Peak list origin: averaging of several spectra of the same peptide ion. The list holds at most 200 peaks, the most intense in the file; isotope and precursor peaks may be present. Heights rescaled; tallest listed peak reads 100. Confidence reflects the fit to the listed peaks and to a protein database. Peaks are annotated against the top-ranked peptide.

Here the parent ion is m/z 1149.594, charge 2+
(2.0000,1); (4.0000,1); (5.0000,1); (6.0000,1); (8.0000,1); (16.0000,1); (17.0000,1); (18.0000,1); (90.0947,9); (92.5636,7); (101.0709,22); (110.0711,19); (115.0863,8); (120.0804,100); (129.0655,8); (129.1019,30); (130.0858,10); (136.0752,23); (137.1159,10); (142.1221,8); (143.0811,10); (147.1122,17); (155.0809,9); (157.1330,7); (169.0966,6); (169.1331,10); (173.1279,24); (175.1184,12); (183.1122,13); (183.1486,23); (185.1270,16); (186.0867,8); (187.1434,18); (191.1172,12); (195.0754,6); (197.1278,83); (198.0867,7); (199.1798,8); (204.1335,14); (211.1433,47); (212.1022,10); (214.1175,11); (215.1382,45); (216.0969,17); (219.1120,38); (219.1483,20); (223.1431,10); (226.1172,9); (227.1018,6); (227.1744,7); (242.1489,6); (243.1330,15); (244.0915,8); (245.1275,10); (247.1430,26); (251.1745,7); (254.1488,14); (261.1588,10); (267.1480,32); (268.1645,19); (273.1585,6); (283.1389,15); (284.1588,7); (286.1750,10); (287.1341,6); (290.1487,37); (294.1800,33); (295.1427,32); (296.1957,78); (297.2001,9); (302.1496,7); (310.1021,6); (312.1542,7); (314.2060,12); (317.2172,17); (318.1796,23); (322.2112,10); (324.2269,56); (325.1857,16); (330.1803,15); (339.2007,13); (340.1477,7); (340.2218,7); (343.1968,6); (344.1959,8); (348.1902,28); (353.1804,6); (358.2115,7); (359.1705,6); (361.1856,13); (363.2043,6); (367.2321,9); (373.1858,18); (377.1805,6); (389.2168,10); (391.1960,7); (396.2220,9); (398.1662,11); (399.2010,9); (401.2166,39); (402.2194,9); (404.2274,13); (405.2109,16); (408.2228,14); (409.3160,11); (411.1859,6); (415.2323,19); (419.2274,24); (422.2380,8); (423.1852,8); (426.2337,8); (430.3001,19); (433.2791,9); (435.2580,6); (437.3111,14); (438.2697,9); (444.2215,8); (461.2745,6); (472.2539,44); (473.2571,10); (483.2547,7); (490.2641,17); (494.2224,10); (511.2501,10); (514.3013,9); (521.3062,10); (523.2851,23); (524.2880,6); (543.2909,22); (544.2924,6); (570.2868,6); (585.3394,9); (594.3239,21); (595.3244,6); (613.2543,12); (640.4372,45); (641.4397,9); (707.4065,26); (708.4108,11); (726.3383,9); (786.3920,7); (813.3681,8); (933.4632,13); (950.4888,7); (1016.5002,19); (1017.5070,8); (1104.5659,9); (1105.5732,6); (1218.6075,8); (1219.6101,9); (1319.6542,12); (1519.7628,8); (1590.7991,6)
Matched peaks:
m/z 120.0804: imm(F)
m/z 197.1278: b2-H2O
m/z 296.1957: b3-H2O
m/z 215.1382: b2
m/z 290.1487: FAA internal
m/z 294.1800: y2
m/z 129.1019: y1-H2O
m/z 348.1902: TVF internal
m/z 707.4065: y6
m/z 419.2274: TVFA internal
m/z 523.2851: y4
m/z 318.1796: VFA internal
m/z 101.0709: imm(Q)
m/z 594.3239: y5
m/z 268.1645: IAT-H2O internal
m/z 187.1434: a2
m/z 147.1122: y1
m/z 405.2109: y3-NH3
m/z 330.1803: TVF-H2O internal
m/z 361.1856: FAAA internal
m/z 933.4632: y8-NH3
m/z 404.2274: y3-H2O
m/z 314.2060: b3
m/z 214.1175: AAA internal
m/z 708.4108: y6 isotope
m/z 286.1750: IAT internal
m/z 130.0858: y1-NH3
m/z 389.2168: VFAA internal
m/z 433.2791: a4
m/z 514.3013: b5-H2O
m/z 297.2001: b3-H2O isotope
m/z 585.3394: b6-H2O
m/z 1519.7628: y13-H2O
m/z 422.2380: y3
m/z 950.4888: y8
m/z 595.3244: y5 isotope
m/z 343.1968: AASL internal
m/z 461.2745: b4
m/z 377.1805: TQF internal
m/z 287.1341: TNA internal
m/z 524.2880: y4 isotope
m/z 359.1705: TQF-H2O internal
Top hit: ITVFAAASLTNAM(cam)QDIATQFK
Estimated confidence: 90%
Modifications: carbamidomethylation on M13; Theoretical neutral mass: 2297.1726 Da; Bonds covered: 10 of 20; Source protein: Molybdate-binding protein ModA (modA, P37329); Protein's organism: Escherichia coli

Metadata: The sample under study is from Escherichia coli. The technique used to fragment the peptides was HCD.